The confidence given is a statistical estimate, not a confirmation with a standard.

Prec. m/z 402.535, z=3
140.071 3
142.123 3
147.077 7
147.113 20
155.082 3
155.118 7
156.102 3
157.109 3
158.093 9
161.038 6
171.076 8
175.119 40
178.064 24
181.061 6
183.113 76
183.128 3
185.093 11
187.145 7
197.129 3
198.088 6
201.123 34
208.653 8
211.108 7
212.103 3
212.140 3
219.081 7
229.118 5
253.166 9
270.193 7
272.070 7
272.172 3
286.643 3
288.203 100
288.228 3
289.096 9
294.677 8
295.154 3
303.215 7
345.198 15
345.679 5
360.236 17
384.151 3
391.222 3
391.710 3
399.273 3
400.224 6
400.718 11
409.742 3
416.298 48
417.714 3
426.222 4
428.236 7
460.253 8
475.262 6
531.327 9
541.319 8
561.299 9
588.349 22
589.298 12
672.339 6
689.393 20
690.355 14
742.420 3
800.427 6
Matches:
- EVC(+57.02)QTGDLRK	99%
Modifications: carbamidomethylation on C3
Calculated mass: 1204.5870 Da
Cleavages seen: 7 of 9
Annotation:
140.071 3 unassigned
142.123 3 unassigned
147.077 7 unassigned
147.113 20 y1+
155.082 3 unassigned
155.118 7 unassigned
156.102 3 unassigned
157.109 3 unassigned
158.093 9 unassigned
161.038 6 unassigned
171.076 8 unassigned
175.119 40 unassigned
178.064 24 unassigned
181.061 6 unassigned
183.113 76 unassigned
183.128 3 unassigned
185.093 11 unassigned
187.145 7 unassigned
197.129 3 unassigned
198.088 6 unassigned
201.123 34 a2+
208.653 8 y3++
211.108 7 b2-H2O+
212.103 3 unassigned
212.140 3 unassigned
219.081 7 unassigned
229.118 5 b2+
253.166 9 unassigned
270.193 7 unassigned
272.070 7 unassigned
272.172 3 unassigned
286.643 3 unassigned
288.203 100 unassigned
288.228 3 unassigned
289.096 9 unassigned
294.677 8 y5++
295.154 3 unassigned
303.215 7 y2+
345.198 15 y6++
345.679 5 unassigned
360.236 17 unassigned
384.151 3 unassigned
391.222 3 unassigned
391.710 3 unassigned
399.273 3 y3-NH3+
400.224 6 y7-H2O++
400.718 11 y7-NH3++
409.742 3 unassigned
416.298 48 y3+
417.714 3 unassigned
426.222 4 unassigned
428.236 7 unassigned
460.253 8 unassigned
475.262 6 unassigned
531.327 9 y4+
541.319 8 unassigned
561.299 9 unassigned
588.349 22 y5+
589.298 12 unassigned
672.339 6 unassigned
689.393 20 y6+
690.355 14 unassigned
742.420 3 unassigned
800.427 6 y7-NH3+

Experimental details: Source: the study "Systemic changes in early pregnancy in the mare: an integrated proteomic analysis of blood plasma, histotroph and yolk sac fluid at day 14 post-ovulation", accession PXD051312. Species: Equus caballus. The digestion used trypsin. The fragments were produced by HCD.